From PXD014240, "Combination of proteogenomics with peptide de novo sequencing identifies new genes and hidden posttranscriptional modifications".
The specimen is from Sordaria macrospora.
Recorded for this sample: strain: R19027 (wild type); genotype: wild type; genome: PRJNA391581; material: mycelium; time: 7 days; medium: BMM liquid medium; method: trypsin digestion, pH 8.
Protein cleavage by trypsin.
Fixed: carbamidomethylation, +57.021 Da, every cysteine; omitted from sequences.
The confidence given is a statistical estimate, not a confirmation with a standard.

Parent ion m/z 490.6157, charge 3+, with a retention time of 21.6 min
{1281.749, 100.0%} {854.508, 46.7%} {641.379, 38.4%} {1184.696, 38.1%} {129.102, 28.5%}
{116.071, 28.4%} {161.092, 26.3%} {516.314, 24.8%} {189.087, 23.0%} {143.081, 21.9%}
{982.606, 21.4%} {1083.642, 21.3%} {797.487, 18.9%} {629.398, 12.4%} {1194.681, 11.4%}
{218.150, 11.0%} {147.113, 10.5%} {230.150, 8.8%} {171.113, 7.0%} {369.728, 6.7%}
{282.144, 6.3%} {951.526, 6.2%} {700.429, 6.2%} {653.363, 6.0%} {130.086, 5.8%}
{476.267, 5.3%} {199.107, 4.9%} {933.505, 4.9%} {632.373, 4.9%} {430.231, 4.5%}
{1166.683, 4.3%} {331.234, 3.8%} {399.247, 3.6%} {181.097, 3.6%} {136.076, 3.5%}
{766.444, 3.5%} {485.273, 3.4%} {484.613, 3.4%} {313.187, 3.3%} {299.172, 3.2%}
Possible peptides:
1) STPTTKGPAIGQLAK | 99%
Modifications: none
Mass error: +0.2 ppm
Matched intensity: 83%
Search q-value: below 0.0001
Peak assignments: y(13) (1281.749); y(9) (854.508); y(13)++ (641.379); y(12) (1184.696); y(1)-H2O (129.102); a(2) (161.092); y(5) (516.314); b(2) (189.087); y(10) (982.606); y(11) (1083.642); y(8) (797.487); y(6) (629.398); y(2) (218.150); y(1) (147.113); y(4)++ (230.150); int IG (171.113); y(7) (700.429); b(14)-H2O++ (653.363); y(1)-NH3 (130.086); int TP (199.107); y(13)-H2O++ (632.373); y(12)-H2O (1166.683); y(3) (331.234); y(8)++ (399.247); int TP-H2O (181.097); int PTTKG (485.273); precursor-H2O+++ (484.613); int QLA (313.187); int IGQ (299.172)